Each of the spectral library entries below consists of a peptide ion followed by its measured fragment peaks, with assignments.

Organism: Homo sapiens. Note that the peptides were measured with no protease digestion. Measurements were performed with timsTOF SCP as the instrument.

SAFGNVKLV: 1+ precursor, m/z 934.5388
    319.140[8%] = int FGN
    342.201[5%]
    344.187[4%]
    359.269[14%] = y3
    364.188[4%]
    366.180[4%]
    368.158[4%]
    372.199[5%]
    375.169[4%]
    378.202[5%]
    386.164[3%]
    414.166[3%]
    418.210[7%] = int FGNV
    419.206[4%] = int FGNV iso1
    422.172[4%]
    432.185[5%]
    439.185[5%]
    460.183[24%] = b5-NH3
    477.208[33%] = b5
    478.204[6%] = b5 iso1
    490.239[6%]
    499.250[10%]
    508.217[3%]
    513.248[3%]
    523.268[5%]
    527.252[8%]
    531.261[14%]
    541.238[4%]
    546.300[11%]
    548.288[11%] = a6
    558.243[7%]
    559.255[30%] = b6-NH3
    572.381[4%] = y5
    576.277[62%] = b6
    586.241[4%]
    590.300[4%]
    591.365[8%]
    593.331[5%]
    597.288[4%]
    607.306[6%]
    619.347[4%]
    629.396[12%] = y6
    640.370[4%]
    651.274[4%]
    658.389[17%]
    672.329[3%]
    685.337[10%]
    687.350[9%] = b7-NH3
    698.448[5%]
    703.343[9%]
    704.371[19%] = b7
    759.372[4%]
    768.329[3%]
    776.467[10%] = y7
    784.409[4%]
    789.463[5%] = a8
    793.212[4%]
    799.428[6%]
    801.435[12%]
    817.457[100%] = b8
    871.492[5%]
    916.525[19%] = precursor-H2O
    917.398[9%]
    936.423[10%]
Confidence: 99%

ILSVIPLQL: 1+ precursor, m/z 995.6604
    211.146[2%] = int IP
    227.176[2%] = b2
    242.150[9%] = y2-H2O
    243.141[2%]
    260.164[9%] = y2
    282.183[4%] = int LSV-H2O
    296.197[19%]
    300.194[9%] = int LSV
    303.341[1%]
    314.211[16%] = b3
    338.206[1%]
    339.204[19%] = int PLQ
    342.234[3%]
    356.227[3%]
    357.195[1%]
    367.268[8%]
    373.243[5%] = y3
    379.240[2%]
    382.273[1%]
    383.240[4%]
    385.284[8%] = a4
    387.214[2%]
    393.258[1%]
    395.267[34%] = b4-H2O
    409.281[6%]
    412.261[1%]
    413.277[34%] = b4
    439.293[39%]
    441.279[1%]
    452.291[11%] = y4-H2O
    453.276[3%] = y4-NH3
    456.261[1%]
    469.179[2%]
    470.299[100%] = y4
    481.337[4%]
    492.316[4%]
    498.365[7%] = a5
    508.348[5%] = b5-H2O
    510.327[7%]
    519.302[2%]
    522.304[2%]
    525.349[2%]
    526.358[16%] = b5
    540.336[2%]
    546.267[1%]
    583.381[25%] = y5
    585.317[1%]
    590.222[1%]
    595.415[2%] = a6
    605.396[4%] = b6-H2O
    620.376[2%]
    623.410[8%] = b6
    625.422[1%]
    633.412[2%]
    638.383[2%]
    652.405[3%]
    718.489[2%] = b7-H2O
    733.458[5%]
    751.463[4%] = y7-H2O
    753.362[2%]
    767.505[1%]
    864.551[2%] = b8
    900.385[2%]
    958.517[2%]
Confidence: 99%

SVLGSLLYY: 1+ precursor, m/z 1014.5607
    240.135[7%] = int LGS-H2O
    258.150[12%] = int LGS
    277.156[11%]
    300.196[14%] = b3
    309.162[8%]
    312.192[11%]
    326.222[11%]
    339.206[8%] = b4-H2O
    343.237[10%]
    345.152[21%] = y2
    346.161[9%] = y2 iso1
    353.220[12%]
    357.216[14%] = b4
    368.257[21%]
    371.231[23%] = int LGSL
    386.294[8%]
    391.231[7%]
    395.257[12%]
    398.242[8%]
    408.225[50%]
    413.277[9%]
    416.233[14%]
    421.211[11%]
    422.236[26%]
    425.281[14%]
    426.236[68%] = b5-H2O
    439.293[12%]
    440.251[27%]
    444.246[41%] = b5
    452.287[9%]
    458.244[35%] = y3
    466.308[10%]
    471.301[8%]
    482.299[12%]
    484.313[30%]
    493.313[18%]
    494.300[30%]
    511.324[51%]
    512.320[31%]
    516.290[9%]
    521.307[58%]
    529.334[55%] = a6
    534.315[9%]
    538.361[9%]
    539.321[100%] = b6-H2O
    544.278[9%]
    553.339[11%]
    557.331[64%] = b6
    562.287[7%]
    571.339[11%] = y4
    577.338[12%]
    607.387[11%]
    619.380[10%]
    624.413[15%]
    629.369[13%]
    634.383[16%]
    642.418[9%] = a7
    649.268[7%]
    652.406[27%] = b7-H2O
    658.363[12%] = y5
    669.315[9%]
    670.411[19%] = b7
    769.421[11%]
    833.478[9%] = b8
Confidence: 99%

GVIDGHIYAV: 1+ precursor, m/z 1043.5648
    267.119[3%]
    278.159[2%]
    308.176[5%] = int GHI
    310.113[5%] = int DGH
    325.197[4%]
    362.221[5%]
    395.208[3%]
    414.216[4%] = int HIY
    423.197[5%] = int IDGH
    442.227[5%] = b5
    443.244[2%]
    454.215[2%]
    466.218[3%]
    471.234[4%] = int GHIY
    480.224[14%]
    486.133[3%]
    508.287[3%]
    510.302[3%]
    524.266[2%]
    535.298[3%]
    536.281[12%]
    551.297[56%] = a6
    556.307[3%]
    564.277[3%]
    577.293[3%]
    579.291[92%] = b6
    584.285[2%]
    586.295[3%]
    587.269[7%]
    596.281[3%]
    602.329[5%] = y5
    603.250[2%]
    647.340[5%]
    657.303[9%]
    659.355[10%] = y6
    663.387[2%]
    664.379[50%] = a7
    674.361[6%] = b7-H2O
    676.318[2%]
    681.346[3%]
    691.374[3%]
    692.373[100%] = b7
    699.361[3%]
    712.340[2%]
    715.342[3%]
    742.356[4%]
    745.373[3%]
    756.369[3%] = y7-H2O
    774.382[6%] = y7
    784.279[3%]
    798.408[7%]
    812.485[4%]
    837.431[2%] = b8-H2O
    854.182[3%]
    855.439[51%] = b8
    887.468[12%] = y8
    891.449[3%]
    912.467[4%]
    926.484[16%] = b9
    944.503[5%]
    1009.553[3%]
    1017.580[3%]
    1026.670[5%]
    1027.570[3%]
Confidence: 99%

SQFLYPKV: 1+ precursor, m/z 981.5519
    216.102[8%] = b2
    226.159[9%] = int PK
    230.161[4%]
    268.135[4%]
    277.156[3%] = int LY
    318.149[4%]
    320.083[6%]
    343.237[100%] = y3
    345.157[4%]
    346.145[8%]
    349.098[4%]
    360.195[3%]
    363.100[8%]
    363.170[74%] = b3
    365.100[4%]
    367.113[3%]
    379.165[3%]
    389.228[3%]
    416.205[5%]
    424.234[8%]
    448.259[12%] = a4
    457.179[3%]
    458.241[9%] = b4-H2O
    459.227[19%] = b4-NH3
    476.251[74%] = b4
    479.311[4%]
    481.210[10%]
    485.288[13%]
    488.290[5%] = y4-H2O
    496.191[3%]
    506.300[53%] = y4
    514.180[4%]
    526.229[10%]
    526.293[4%]
    543.189[3%]
    560.135[3%]
    567.378[4%]
    572.267[3%]
    580.283[3%]
    588.339[3%]
    594.295[12%]
    611.320[32%] = a5
    619.379[11%] = y5
    621.287[13%] = b5-H2O
    634.350[4%]
    639.314[34%] = b5
    643.028[4%]
    655.262[26%]
    673.280[15%]
    675.266[8%]
    685.404[3%]
    706.402[4%]
    718.387[4%]
    725.195[4%]
    736.374[6%] = b6
    766.449[6%] = y6
    821.428[3%]
    868.466[4%]
    878.110[4%]
    883.480[3%]
    894.519[5%] = y7
    918.525[4%]
    936.613[3%]
    983.592[26%]
Confidence: 99%

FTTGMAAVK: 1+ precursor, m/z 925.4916
    317.223[15%] = y3
    356.200[28%]
    373.152[25%]
    376.189[9%]
    388.252[14%] = y4
    389.185[44%] = b4-H2O
    398.176[13%]
    406.222[10%]
    407.195[29%] = b4
    409.195[10%]
    426.210[15%]
    429.219[26%]
    433.209[50%]
    433.271[12%]
    455.251[10%]
    461.229[8%]
    462.234[25%]
    478.231[17%]
    490.209[11%]
    494.212[14%]
    498.218[10%]
    503.232[23%]
    510.242[9%]
    514.256[17%]
    515.231[10%]
    519.294[30%] = y5
    521.271[11%]
    531.259[16%]
    534.270[17%]
    537.235[8%]
    547.236[9%]
    550.311[9%]
    563.257[13%]
    572.293[9%]
    576.315[25%] = y6
    579.255[9%]
    582.273[9%]
    585.294[10%]
    591.262[100%] = b6-H2O
    594.297[9%]
    597.399[14%]
    604.308[27%]
    607.292[9%]
    609.270[15%] = b6
    620.269[17%]
    636.301[13%]
    645.296[9%]
    652.316[10%] = a7
    677.361[33%] = y7
    679.421[13%]
    680.311[71%] = b7
    709.345[14%]
    736.361[10%]
    751.397[9%]
    769.506[17%]
    778.402[14%] = y8
    779.382[31%] = b8
    789.397[9%]
    897.590[16%]
    899.580[11%]
    907.434[11%]
    908.547[10%]
    923.665[13%]
    927.635[10%]
Confidence: 99%